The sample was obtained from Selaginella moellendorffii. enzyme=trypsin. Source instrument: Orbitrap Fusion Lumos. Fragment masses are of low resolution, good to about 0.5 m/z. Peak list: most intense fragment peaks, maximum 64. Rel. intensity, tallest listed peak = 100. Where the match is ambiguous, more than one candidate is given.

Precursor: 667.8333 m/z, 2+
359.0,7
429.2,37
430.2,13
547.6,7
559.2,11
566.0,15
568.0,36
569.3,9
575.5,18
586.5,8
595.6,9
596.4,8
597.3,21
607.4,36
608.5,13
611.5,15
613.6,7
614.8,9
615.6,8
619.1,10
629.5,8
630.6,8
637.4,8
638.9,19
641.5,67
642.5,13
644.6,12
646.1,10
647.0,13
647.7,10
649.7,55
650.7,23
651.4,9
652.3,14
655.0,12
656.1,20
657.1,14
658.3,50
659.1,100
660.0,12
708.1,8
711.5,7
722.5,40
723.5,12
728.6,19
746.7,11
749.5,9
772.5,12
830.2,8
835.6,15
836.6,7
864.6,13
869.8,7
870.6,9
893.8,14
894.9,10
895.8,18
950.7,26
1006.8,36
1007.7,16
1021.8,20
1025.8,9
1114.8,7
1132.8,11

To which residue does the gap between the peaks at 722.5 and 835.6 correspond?
The distance between the peaks is 113.1, which fits the residue mass of leucine or isoleucine (L/I), 113.1.

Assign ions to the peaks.
y5: 607.4
y6 +D: 722.5
y7 +L: 835.6
y9 +GN: 1006.8
y10²⁺ +Q: 568.0
y11²⁺ +S: 611.5
b6: 613.6
b7 +D: 728.6
b10 +PAE: 1025.8
b7-NH3: 711.5
precursor-H2O²⁺: 659.1
y5 M+1: 608.5
y6 M+1: 723.5
y7 M+1: 836.6

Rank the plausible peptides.
LSQGNLDPAEYK [0.99]

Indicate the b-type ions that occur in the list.
b6, b7 and b10.